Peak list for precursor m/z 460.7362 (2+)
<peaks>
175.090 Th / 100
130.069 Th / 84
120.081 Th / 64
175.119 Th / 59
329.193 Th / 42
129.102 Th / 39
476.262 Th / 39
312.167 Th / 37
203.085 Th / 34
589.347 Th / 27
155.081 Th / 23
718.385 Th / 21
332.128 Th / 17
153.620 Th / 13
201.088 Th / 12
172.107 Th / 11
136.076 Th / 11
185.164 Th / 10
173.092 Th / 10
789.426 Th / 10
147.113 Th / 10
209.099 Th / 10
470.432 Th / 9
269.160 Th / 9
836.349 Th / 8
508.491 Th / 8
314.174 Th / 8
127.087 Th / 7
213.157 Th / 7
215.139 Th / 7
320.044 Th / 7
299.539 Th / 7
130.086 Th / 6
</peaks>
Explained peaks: 175.119 [y1], 329.193 [y3], 476.262 [y4], 589.347 [y5], 718.385 [y6], 789.426 [y7], 203.085 [b2], 332.128 [b3], 312.167 [y3-NH3], 175.090 [a2], 127.087 [internal-PG-CO], 155.081 [internal-PG], 173.092 [internal-AE-CO], 201.088 [internal-AE], 314.174 [internal-AEL], 120.081 [imm. F]
Suggested sequence: MAELFPGR
Confidence: 0.99
Other candidates: none
Modified residues: none | Calculated mass: 919.4586 Da | Intensity explained: 67% | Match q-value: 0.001 | Order not fixed by the main ion series: P6-G7

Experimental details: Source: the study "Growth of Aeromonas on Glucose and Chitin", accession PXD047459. Species in the dataset: Aeromonas bestiarum and Aeromonas rivuli. Digestion protease: trypsin. Instrument: Q Exactive HF; fragmentation: HCD.